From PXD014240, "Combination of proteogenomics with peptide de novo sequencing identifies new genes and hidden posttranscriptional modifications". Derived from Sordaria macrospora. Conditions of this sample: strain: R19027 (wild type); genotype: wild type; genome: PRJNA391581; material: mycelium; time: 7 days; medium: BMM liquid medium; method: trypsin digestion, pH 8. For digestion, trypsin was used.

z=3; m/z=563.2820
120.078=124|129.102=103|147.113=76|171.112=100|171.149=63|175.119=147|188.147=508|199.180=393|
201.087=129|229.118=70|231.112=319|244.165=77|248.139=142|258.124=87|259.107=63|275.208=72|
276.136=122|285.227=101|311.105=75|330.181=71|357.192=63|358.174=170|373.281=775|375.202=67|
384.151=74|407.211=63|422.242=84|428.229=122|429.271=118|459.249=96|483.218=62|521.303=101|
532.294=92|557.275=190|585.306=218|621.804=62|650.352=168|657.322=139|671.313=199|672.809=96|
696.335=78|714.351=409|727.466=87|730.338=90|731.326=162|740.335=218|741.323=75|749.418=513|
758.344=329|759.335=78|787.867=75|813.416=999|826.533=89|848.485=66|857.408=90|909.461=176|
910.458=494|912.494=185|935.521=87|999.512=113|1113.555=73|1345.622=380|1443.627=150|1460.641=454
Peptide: QFVAENSVVEYM[Oxidation]KK (very strong, 99%)
Modifications: oxidation on M12; Elemental formula: C75H118N18O24S; Calculated mass: 1686.8287 Da; Error: -2.7 ppm; Source protein: Cullin-1 (SMACR_07196, A0A8S8ZRM1); Location: 251-264; Species: Sordaria macrospora; Observed mass: 1686.824 Da; Residues the ladder does not order: Q1-F2
Peak annotations: immonium F at 120.078 | y1-18 at 129.102 | y1 at 147.113 | a2 at 248.139 | b2-18 at 258.124 | b2-17 at 259.107 | y2 at 275.208 | b2 at 276.136 | b3-18 at 357.192 | b3-17 at 358.174 | b3 at 375.202 | y6^2+ at 407.211 | y3 at 422.242 | b4-18 at 428.229 | y4-64 at 521.303 | y9^2+ at 557.275 | y4 at 585.306 | y10^2+ at 621.804 | y5-64 at 650.352 | y11^2+ at 657.322 | b6-18 at 671.313 | y5-18 at 696.335 | y5 at 714.351 | y6-64 at 749.418 | b7-18 at 758.344 | b7-17 at 759.335 | y6 at 813.416 | y7-64 at 848.485 | b8-18 at 857.408 | y7 at 912.494 | y8-64 at 935.521 | y8 at 999.512 | y9 at 1113.555